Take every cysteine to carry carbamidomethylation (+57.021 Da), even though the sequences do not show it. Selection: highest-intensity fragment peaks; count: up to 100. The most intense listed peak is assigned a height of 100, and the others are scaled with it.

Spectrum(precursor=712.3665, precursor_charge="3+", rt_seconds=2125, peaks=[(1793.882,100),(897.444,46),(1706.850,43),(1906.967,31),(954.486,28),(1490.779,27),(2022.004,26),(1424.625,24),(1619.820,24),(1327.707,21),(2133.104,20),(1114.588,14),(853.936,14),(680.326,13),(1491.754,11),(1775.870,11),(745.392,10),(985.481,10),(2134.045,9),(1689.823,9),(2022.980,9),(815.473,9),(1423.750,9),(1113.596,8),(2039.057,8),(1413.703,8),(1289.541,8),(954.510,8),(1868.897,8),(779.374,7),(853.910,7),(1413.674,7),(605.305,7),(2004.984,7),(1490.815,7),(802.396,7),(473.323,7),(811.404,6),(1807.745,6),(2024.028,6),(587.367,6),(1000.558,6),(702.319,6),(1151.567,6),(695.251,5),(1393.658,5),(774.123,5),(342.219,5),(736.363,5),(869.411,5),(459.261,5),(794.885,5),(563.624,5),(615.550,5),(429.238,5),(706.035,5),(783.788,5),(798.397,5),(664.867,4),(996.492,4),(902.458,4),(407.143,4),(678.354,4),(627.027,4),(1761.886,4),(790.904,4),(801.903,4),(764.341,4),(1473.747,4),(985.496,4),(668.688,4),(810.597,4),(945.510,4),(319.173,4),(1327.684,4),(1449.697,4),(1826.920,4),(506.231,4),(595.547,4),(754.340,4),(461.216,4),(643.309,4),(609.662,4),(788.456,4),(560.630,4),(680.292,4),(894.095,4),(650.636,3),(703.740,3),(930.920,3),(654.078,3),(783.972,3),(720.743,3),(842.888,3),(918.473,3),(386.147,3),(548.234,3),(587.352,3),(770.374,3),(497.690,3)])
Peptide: LDISSEYNVNGQEVNIGRK
Certainty: high
Molecular formula: C90H147N27O33
Precursor error: +5.7 ppm
Cleavages seen: 13 of 18
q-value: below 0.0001
Neutral mass: 2134.078 Da
Order taken from the database: N8-V9, G11-Q12, E13-V14, G17-K19
Peaks accounted for: b4 at 429.238 | y4 at 473.323 | y5 at 587.367 | y14-NH3++ at 801.903 | y7 at 815.473 | y15++ at 853.936 | y16++ at 897.444 | y9 at 1000.558 | y10 at 1114.588 | y12 at 1327.707 | y13-NH3 at 1473.747 | y13 at 1490.779 | y14 at 1619.820 | y15-NH3 at 1689.823 | y15 at 1706.850 | b16 at 1775.870 | y16 at 1793.882 | y17 at 1906.967 | y18-NH3 at 2004.984 | y18 at 2022.004

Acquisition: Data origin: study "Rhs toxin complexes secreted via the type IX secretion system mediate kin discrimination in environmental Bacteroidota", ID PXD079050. The sample was taken from Chryseobacterium nematophagum. The sample: material: culture supernatant (secreted proteins); time: overnight culture; extract: TCA precipitation. Enzyme used for proteolysis: trypsin. The mass spectrometer was timsTOF HT.